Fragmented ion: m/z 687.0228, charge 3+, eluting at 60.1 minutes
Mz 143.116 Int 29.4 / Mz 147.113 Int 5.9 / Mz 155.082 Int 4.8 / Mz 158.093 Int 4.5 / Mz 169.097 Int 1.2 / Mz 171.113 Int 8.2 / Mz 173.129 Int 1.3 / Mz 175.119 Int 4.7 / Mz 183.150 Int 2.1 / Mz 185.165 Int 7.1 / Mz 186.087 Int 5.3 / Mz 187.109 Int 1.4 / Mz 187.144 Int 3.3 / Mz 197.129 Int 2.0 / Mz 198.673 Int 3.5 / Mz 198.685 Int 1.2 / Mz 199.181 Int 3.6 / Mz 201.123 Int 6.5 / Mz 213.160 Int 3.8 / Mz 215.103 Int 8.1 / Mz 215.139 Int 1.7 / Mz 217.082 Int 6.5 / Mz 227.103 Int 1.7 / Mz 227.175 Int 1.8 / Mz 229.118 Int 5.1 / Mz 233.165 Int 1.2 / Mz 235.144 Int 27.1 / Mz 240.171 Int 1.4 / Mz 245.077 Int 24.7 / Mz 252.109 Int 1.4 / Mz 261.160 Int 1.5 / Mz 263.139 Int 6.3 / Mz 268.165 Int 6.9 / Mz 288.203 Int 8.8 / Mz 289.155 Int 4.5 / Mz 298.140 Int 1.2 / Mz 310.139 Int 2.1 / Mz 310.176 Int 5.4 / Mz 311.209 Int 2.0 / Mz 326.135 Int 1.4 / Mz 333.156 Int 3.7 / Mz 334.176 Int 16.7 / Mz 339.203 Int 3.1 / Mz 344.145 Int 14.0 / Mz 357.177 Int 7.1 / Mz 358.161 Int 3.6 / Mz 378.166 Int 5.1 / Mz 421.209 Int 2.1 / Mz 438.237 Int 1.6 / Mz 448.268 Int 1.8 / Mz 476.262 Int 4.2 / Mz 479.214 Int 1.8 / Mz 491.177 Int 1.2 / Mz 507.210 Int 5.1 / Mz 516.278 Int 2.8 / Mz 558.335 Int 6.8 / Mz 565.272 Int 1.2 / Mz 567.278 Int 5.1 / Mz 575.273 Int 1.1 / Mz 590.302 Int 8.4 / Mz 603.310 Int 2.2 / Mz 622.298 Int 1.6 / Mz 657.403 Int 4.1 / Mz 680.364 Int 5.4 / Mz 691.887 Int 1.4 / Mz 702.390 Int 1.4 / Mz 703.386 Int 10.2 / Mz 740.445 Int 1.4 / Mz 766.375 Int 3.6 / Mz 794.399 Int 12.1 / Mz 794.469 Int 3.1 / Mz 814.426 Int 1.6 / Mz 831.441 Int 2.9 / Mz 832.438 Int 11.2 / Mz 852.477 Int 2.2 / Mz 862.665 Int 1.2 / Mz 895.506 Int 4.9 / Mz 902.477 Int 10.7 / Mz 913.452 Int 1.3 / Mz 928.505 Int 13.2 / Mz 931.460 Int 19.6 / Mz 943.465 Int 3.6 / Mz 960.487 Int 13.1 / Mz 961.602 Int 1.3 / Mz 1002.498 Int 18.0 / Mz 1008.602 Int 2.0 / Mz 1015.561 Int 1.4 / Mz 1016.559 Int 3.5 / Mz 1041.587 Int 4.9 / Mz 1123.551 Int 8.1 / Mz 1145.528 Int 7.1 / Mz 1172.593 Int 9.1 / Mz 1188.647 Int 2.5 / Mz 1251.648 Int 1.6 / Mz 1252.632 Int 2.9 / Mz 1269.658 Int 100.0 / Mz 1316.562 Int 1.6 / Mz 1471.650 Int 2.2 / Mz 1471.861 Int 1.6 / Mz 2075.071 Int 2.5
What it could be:
- GIYVDEIPGLAHNIEQYK | 99%
Mods: none
Formula: C94H143N23O29
Precursor mass error: +2.1 ppm
Share of listed intensity explained: 49%
Bond coverage: 12 of 17
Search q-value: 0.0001
Protein match: Synaptotagmin, putative (A0A3Q0KHB1)
Taxon: Schistosoma mansoni
Observed mass: 2058.047 Da
Peak identities: y1 147.113, y2 310.176, y3 438.237, y4 567.278, y5 680.364, y6 794.399, y7 931.460, y8 1002.498, y10 1172.593, y11 1269.658, b2 171.113, b3 334.176, y3-NH3 421.209, y7-H2O 913.452, y11-H2O 1251.648, y11-NH3 1252.632, a2 143.116, internal IPG 268.165, internal VDE-H2O 326.135, internal PGLA 339.203, internal VDE 344.145, internal NIE 357.177, internal DEI 358.161, internal YVD 378.166, internal PGLAH 476.262, internal YVDE 507.210, internal PGLAHN 590.302

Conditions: Derived from Schistosoma mansoni. The sample: material: esophageal fragment; time: adult, 45 days after mouse infection. Proteolysis was carried out with trypsin.